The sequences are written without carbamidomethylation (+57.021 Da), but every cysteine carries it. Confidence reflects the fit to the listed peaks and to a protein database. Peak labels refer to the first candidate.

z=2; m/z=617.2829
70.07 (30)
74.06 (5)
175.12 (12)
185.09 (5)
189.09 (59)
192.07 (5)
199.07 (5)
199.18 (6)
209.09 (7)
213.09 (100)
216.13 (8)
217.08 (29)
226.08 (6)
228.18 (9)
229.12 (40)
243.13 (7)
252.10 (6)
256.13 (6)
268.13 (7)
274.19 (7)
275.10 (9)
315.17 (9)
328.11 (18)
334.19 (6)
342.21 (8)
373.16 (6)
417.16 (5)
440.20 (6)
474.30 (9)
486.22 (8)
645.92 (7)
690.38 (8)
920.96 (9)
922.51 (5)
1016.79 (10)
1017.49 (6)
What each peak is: 70.07 is immonium P | 175.12 is y1 | 189.09 is a2 | 199.07 is b2-H2O | 217.08 is b2 | 274.19 is y2 | 474.30 is y4 | 690.38 is y6 | 1017.49 is y9
Proposed sequence: DTPDDTDTVVR (prob. 99%)
Calculated monoisotopic mass: 1232.5521 Da
Error: -0.7 ppm
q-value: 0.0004
Protein match: Apolipoprotein C-III (A0A8B9IMQ2)
Residues: 46-56
Species: Anser cygnoides
Measured neutral mass: 1232.551 Da
Cleavage: one end was not made by the enzyme
Residues the ladder does not order: D1-T2, P3-D5, T6-D7, T8-V9

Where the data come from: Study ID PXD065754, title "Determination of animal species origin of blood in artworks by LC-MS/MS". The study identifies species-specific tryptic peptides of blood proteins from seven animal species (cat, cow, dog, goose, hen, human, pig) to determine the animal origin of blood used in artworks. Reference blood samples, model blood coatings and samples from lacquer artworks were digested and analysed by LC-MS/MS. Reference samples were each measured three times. Sample conditions: extract: tryptic peptide digest. The digestion used trypsin. Spectra from timsTOF HT.